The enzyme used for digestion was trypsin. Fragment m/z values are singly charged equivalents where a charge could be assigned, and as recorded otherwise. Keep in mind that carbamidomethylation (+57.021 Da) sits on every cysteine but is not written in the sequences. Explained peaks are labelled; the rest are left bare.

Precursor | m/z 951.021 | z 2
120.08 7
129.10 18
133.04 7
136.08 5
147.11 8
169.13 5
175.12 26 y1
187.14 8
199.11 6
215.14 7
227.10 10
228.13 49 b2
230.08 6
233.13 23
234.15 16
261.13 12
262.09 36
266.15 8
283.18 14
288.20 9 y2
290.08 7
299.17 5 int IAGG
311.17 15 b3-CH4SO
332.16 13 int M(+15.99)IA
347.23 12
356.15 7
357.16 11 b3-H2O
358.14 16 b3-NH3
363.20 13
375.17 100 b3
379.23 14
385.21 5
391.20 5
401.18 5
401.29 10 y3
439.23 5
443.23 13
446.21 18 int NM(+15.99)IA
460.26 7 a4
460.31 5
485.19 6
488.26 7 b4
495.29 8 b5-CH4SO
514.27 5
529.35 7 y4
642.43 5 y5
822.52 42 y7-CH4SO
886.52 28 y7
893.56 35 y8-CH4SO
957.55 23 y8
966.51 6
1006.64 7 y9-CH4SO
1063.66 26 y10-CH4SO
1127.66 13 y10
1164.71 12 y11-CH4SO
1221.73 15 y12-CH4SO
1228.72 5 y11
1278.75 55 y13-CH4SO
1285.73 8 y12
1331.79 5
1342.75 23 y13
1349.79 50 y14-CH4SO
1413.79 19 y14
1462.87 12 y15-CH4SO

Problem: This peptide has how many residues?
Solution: 18 residues.

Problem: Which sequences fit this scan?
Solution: LNM(+15.99)IAGGTGIAPM(+15.99)LQLIR (99%)

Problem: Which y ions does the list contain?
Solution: y1, y2, y3, y4, y5, y7, y8, y10, y11, y12, y13 and y14.